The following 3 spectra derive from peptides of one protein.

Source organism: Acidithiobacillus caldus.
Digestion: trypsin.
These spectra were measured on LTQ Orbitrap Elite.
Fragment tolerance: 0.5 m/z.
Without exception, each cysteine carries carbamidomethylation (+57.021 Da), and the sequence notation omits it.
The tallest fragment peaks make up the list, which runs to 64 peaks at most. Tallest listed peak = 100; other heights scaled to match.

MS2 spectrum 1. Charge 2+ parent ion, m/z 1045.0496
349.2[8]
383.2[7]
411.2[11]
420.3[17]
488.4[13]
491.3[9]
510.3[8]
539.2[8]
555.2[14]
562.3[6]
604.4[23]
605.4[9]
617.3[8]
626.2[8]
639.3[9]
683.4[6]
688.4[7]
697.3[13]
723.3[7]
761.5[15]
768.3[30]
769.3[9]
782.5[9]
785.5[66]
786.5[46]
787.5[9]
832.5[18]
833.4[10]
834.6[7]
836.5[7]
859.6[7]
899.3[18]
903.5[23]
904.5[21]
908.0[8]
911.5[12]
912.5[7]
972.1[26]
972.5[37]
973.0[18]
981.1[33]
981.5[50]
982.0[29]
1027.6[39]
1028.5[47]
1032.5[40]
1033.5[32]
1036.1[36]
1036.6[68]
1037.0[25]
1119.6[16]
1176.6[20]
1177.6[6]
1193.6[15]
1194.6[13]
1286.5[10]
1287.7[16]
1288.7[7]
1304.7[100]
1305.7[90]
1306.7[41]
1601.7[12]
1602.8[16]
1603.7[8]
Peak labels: {"488.4": "y4", "617.3": "y5", "688.4": "y6", "785.5": "y7", "562.3": "b4", "761.5": "b6", "832.5": "b7", "903.5": "b8", "1032.5": "b9", "1119.6": "b10", "1176.6": "b11", "1304.7": "b12", "1601.7": "b15", "1287.7": "b12-NH3", "1036.1": "prec-H2O 2+", "833.4": "b7 iso1", "1033.5": "b9 iso1", "1177.6": "b11 iso1", "1288.7": "b12-NH3 iso1", "1305.7": "b12 iso1"}
Top candidate: EIYRAQAAESGKPAEIVEK
Estimated probability: 0.99

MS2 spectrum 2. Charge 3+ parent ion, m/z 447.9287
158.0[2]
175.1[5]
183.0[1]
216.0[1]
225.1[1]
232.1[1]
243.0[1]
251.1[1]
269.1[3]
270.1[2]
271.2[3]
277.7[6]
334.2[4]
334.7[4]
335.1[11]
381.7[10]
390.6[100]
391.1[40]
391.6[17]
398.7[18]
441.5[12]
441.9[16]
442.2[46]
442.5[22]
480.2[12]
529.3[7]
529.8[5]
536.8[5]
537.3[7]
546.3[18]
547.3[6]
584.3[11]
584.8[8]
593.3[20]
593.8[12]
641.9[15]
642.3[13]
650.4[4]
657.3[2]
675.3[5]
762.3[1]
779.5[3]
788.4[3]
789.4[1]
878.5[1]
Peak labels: {"175.1": "y1", "546.3": "y5", "675.3": "y6", "788.4": "y7", "536.8": "y9 2+", "593.3": "y10 2+", "277.7": "b4 2+", "334.2": "b5 2+", "398.7": "b6 2+", "158.0": "y1-NH3", "529.3": "y5-NH3", "657.3": "y6-H2O", "650.4": "b5-NH3", "779.5": "b6-NH3", "584.3": "b10 2+ or y10-H2O 2+", "442.2": "prec-H2O 3+", "547.3": "y5 iso1", "789.4": "y7 iso1"}
Top candidate: RLQRLEVSQGR
Estimated probability: 0.99

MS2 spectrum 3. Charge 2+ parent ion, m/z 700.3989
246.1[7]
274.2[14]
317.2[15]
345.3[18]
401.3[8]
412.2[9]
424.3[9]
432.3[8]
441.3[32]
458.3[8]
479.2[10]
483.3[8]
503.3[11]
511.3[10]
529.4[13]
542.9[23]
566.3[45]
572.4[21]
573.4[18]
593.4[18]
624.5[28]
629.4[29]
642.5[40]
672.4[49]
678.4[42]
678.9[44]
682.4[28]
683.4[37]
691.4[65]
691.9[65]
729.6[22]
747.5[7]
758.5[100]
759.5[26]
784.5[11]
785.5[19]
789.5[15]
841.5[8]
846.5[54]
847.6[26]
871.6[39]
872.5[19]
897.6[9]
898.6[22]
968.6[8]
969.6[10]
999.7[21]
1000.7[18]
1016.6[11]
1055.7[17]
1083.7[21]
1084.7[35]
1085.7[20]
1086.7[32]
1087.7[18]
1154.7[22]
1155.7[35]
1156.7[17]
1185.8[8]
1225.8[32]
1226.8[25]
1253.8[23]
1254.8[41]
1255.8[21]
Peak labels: {"274.2": "y2", "345.3": "y3", "458.3": "y4", "572.4": "y5", "758.5": "y7", "871.6": "y8", "999.7": "y9", "1086.7": "y10", "1185.8": "y11", "593.4": "y11 2+", "401.3": "b4", "529.4": "b5", "642.5": "b6", "1055.7": "b10", "1225.8": "b12", "511.3": "b5-H2O", "624.5": "b6-H2O", "682.4": "b7-NH3", "691.4": "prec-H2O 2+", "759.5": "y7 iso1", "872.5": "y8 iso1", "1087.7": "y10 iso1", "1226.8": "b12 iso1"}
Top candidate: TLVSQLGENIAVR
Estimated probability: 0.99

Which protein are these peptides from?
Elongation factor Ts (tsf, A0A1E7YJL2).

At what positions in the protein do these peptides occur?
TLVSQLGENIAVR (124-136), RLQRLEVSQGR (137-147), EIYRAQAAESGKPAEIVEK (203-221).

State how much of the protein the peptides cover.
15% (43 of 292 residues).